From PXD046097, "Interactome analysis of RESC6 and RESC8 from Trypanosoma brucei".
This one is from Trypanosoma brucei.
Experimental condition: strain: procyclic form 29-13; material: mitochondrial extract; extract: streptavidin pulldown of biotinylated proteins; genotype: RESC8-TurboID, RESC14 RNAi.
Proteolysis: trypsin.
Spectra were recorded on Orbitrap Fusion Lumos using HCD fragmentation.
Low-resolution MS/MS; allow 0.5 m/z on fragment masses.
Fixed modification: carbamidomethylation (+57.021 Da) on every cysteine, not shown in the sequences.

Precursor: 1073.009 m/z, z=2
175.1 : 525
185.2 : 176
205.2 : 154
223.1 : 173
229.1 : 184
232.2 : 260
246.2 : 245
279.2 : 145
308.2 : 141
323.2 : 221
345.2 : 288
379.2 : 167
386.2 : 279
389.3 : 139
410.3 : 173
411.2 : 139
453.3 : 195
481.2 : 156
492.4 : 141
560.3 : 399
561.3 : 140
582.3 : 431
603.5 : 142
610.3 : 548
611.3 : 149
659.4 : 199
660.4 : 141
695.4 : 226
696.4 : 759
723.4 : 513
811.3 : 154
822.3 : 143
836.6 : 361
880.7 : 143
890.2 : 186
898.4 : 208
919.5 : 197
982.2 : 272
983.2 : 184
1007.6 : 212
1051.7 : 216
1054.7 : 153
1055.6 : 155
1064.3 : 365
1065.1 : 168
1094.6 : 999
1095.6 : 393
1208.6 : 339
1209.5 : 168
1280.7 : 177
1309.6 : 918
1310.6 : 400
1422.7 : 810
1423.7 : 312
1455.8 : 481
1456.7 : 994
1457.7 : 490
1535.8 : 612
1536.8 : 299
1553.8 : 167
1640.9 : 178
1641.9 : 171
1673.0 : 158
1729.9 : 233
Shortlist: {"CAIAGHLITNPVSDGGEYDR": "secure, 99%"}
Formula: C90H141N27O32S | Calculated mass: 2143.9957 Da | Source protein: Uncharacterized protein (Tb07.5F10.840, Q57UM3) | Residues: 1419-1438 | Measured neutral mass: 2144.003 Da | Order taken from the database: C1-A2, P11-V12, Y18-D19
Fragment matches: 175.1 = y1, 232.2 = b2, 345.2 = b3, 453.3 = y3, 582.3 = y4, 610.3 = b6, 611.3 = b6 M+1, 695.4 = a7, 696.4 = y6, 723.4 = b7, 811.3 = y7, 836.6 = b8, 898.4 = y8, 919.5 = b9-H2O, 1051.7 = b10, 1064.3 = precursor-H2O^2, 1094.6 = y10, 1095.6 = y10 M+1, 1208.6 = y11, 1209.5 = y11 M+1, 1309.6 = y12, 1310.6 = y12 M+1, 1422.7 = y13, 1423.7 = y13 M+1, 1535.8 = y14, 1536.8 = y14 M+1, 1673.0 = y15, 1729.9 = y16